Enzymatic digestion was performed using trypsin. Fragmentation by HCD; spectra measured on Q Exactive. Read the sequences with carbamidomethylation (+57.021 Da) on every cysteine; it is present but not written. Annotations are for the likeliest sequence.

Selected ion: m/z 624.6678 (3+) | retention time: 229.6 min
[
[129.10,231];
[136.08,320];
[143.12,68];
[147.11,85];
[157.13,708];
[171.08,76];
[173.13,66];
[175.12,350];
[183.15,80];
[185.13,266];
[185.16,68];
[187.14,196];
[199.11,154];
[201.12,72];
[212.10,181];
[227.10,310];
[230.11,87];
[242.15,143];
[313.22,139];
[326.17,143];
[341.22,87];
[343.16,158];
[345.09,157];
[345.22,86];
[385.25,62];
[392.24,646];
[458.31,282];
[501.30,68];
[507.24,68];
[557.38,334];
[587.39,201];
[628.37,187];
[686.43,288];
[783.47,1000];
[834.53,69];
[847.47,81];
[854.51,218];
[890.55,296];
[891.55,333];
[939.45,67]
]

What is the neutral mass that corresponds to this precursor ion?
First m/z − 1.00728, then × 3: 1870.982 Da.

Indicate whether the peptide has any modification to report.
Yes, oxidation on M9.

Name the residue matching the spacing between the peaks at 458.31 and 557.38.
The residue mass of valine (V) is 99.07, which matches the gap of 99.07.

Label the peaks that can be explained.
175.12  y1
345.22  y3
458.31  y4
557.38  y5
783.47  y7
392.24  y7++
854.51  y8
185.13  b2
242.15  b3
341.22  b4
157.13  a2
313.22  a4
199.11  int PE-CO
227.10  int PE
326.17  int PEV
343.16  int GVDA

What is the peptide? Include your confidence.
AIGVDAVGM(+15.99)STAPEVIVAR - high, 99%

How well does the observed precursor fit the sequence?
Error in ppm: -0.4 (calculated m/z 624.6680).

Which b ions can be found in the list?
b2, b3 and b4.